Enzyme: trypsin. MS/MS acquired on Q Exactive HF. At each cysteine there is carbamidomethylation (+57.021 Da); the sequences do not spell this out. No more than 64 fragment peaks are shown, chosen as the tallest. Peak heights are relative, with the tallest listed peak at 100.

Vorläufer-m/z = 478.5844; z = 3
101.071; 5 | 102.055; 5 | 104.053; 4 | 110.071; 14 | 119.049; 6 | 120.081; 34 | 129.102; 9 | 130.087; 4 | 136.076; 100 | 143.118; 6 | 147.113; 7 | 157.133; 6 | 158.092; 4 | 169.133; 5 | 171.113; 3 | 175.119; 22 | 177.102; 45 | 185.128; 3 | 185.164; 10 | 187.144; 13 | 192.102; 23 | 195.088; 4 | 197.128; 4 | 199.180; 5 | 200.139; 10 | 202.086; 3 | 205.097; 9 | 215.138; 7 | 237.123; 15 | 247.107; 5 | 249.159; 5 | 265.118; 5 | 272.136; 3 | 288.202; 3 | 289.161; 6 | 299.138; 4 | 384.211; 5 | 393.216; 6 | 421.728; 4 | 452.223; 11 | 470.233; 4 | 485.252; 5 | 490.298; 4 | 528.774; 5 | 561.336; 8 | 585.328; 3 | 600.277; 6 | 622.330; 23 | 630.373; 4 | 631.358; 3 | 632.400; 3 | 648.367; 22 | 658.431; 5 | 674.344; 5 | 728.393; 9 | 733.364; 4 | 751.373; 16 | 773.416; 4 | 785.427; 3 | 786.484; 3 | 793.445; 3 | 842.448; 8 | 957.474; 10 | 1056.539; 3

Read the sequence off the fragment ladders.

Since the precursor at m/z 478.5844 has charge 3+, its neutral mass is 1432.731 Da.

From a start of water plus a proton (19.018), the y ions read from the C-terminal end:
y1 175.119: +156.101 = R
y2 288.202: +113.083 = L/I
y4 490.298: +202.096 = perhaps A + M, or T + T (order unknown)
y5 561.336: +71.038 = A
y6 648.367: +87.031 = S
y7 785.427: +137.060 = H
y8 842.448: +57.021 = G
y9 957.474: +115.026 = D
y10 1056.539: +99.065 = V
The gap from the last y ion to the whole peptide (MH+) is 377.20, which corresponds to an open gap

The steps fix [377.20 Da]VDGHSA[202.096 Da]LR, where a mass stands for residues that they leave open. I and L are not distinguished.

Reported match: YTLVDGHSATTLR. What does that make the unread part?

Gap 377.20 -> YTL (377.195)
Gap 202.096 -> TT (202.095)
Calculated mass 1432.731 Da; observed 1432.731 Da.

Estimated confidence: 99%
Peak identities: 136.076 [Imm-Y]; 648.367 [y6]; 175.119 [y1]; 237.123 [a2]; 110.071 [Imm-H]; 187.144 [int TL-CO]; 957.474 [y9]; 561.336 [y5]; 842.448 [y8]; 215.138 [int TL]; 393.216 [y7(2+)]; 384.211 [y7-H2O(2+)]; 265.118 [b2]; 247.107 [b2-H2O]; 528.774 [y10(2+)]; 195.088 [int GH]; 158.092 [y1-NH3]; 470.233 [y9-H2O(2+)]; 197.128 [int TL-H2O]; 490.298 [y4]; 421.728 [y8(2+)]; 785.427 [y7]; 1056.539 [y10]; 288.202 [y2]